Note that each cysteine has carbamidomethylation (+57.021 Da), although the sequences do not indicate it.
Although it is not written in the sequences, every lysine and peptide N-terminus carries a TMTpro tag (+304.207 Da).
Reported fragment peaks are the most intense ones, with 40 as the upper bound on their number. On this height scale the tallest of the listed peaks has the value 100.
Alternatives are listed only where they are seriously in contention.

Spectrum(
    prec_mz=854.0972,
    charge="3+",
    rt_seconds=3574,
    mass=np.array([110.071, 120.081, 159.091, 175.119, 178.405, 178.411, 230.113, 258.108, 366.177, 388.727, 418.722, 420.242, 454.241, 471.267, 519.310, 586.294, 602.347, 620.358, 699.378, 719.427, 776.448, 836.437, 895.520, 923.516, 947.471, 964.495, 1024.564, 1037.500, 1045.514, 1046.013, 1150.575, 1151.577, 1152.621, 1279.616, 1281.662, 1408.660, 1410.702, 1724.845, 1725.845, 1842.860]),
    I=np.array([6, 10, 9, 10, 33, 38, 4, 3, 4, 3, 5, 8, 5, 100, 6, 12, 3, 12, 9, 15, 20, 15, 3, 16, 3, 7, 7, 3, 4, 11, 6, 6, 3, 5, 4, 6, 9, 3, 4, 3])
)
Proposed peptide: DVTVGFTQEEWQHLDPAQR
ID confidence: 99%
PTMs: only the fixed ones | Calculated mass: 2559.2679 Da | Bonds covered: 16 of 18 | Source protein: Zinc finger protein 37A (ZNF37A, P17032) | Observed mass: 2559.270 Da | Order not shown by the fragments: P16-Q18
Ions assigned: 110.071: H immonium; 120.081: F immonium; 159.091: W immonium; 175.119: y1; 230.113: internal-TQ; 258.108: internal-QE; 366.177: internal-HLD; 418.722: y7 2+; 420.242: b1; 454.241: y4-NH3; 471.267: y4; 519.310: b2; 586.294: y5; 602.347: b3-H2O; 620.358: b3; 699.378: y6; 719.427: b4; 776.448: b5; 836.437: y7; 895.520: a6; 923.516: b6; 947.471: y8-NH3; 964.495: y8; 1024.564: b7; 1045.514: b15 2+; 1150.575: y9; 1151.577: y9 isotope; 1152.621: b8; 1279.616: y10; 1281.662: b9; 1408.660: y11; 1410.702: b10; 1724.845: b12; 1725.845: b12 isotope

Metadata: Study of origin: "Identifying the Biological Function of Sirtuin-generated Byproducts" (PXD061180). organism=Homo sapiens. Conditions of this sample: strain: HCT116; material: cell lysate; extract: soluble fraction after 48-58 °C heat gradient; multiplexed treatments: water control, O-acetyl-ADP-ribose, ADP-ribose, nicotinamide, NAD, AMP (1 mM each). Digestion was done with trypsin. Acquired on Orbitrap Fusion Lumos with HCD.